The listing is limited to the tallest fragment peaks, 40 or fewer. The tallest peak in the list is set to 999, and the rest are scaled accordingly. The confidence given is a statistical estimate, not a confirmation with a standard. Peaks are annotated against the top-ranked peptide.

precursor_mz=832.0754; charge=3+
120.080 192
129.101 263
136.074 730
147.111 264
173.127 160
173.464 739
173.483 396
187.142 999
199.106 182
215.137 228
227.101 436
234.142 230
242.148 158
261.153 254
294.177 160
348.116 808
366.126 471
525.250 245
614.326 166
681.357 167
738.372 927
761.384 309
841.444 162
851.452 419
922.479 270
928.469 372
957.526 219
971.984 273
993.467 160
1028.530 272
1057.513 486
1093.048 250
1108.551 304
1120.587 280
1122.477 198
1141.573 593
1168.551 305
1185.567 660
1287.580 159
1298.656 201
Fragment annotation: 147.111 is y1 +K | 294.177 is y2 +F | 681.357 is y7 | 738.372 is y8 +G | 851.452 is y9 +I | 922.479 is y10 +A | 1108.551 is y12 +DA | 761.384 is y17²⁺ | 614.326 is b5 | 1287.580 is b12 | 129.101 is y1-H2O | 242.148 is internal-AIG | 120.080 is immonium F
Match: VLC[Carbamidomethyl]QLQAC[Carbamidomethyl]GAADVDAAIGSASAAFK
Certainty: very likely
Other contenders: none found
Modifications: carbamidomethylation on C3 and carbamidomethylation on C8; Calculated monoisotopic mass: 2493.1992 Da; Observed mass: 2493.204 Da; Order not fixed by the main ion series: V1-L5, Q6-C8, G9-D12, D14-A15, S19-A23

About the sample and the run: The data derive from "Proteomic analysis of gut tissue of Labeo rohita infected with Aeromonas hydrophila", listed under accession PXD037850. Origin (species): Labeo rohita. The sample: material: intestine tissue; treatment: vehicle (PBS injection); time: 48 hours post infection. The proteins underwent trypsin digestion. Instrument: Orbitrap Fusion, HCD.